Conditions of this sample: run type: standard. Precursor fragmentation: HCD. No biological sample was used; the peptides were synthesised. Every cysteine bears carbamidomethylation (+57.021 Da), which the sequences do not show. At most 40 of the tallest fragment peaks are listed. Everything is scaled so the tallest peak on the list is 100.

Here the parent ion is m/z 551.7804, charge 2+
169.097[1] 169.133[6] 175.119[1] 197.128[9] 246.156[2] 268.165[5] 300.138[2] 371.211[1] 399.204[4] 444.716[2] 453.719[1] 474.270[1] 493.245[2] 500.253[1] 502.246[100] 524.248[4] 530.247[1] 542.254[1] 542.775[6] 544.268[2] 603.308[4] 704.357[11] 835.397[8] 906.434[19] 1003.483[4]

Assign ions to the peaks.
169.097 (internal PA); 169.133 (a2); 175.119 (y1); 197.128 (b2); 246.156 (y2); 268.165 (b3); 300.138 (internal PAM); 371.211 (a4); 399.204 (b4); 444.716 (y8-H2O(2+)); 453.719 (y8(2+)); 474.270 (y4); 493.245 (y9-H2O(2+)); 500.253 (b5); 502.246 (y9(2+)); 542.775 (precursor-H2O(2+)); 603.308 (y5); 704.357 (y6); 835.397 (y7); 906.434 (y8); 1003.483 (y9)

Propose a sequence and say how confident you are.
VPAMTEEVAR
Probability: 99%

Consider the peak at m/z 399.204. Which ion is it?
The peak at m/z 399.204 is b4: the first 4 residues (VPAM), charge 1+.

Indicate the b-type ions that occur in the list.
b2, b3, b4 and b5.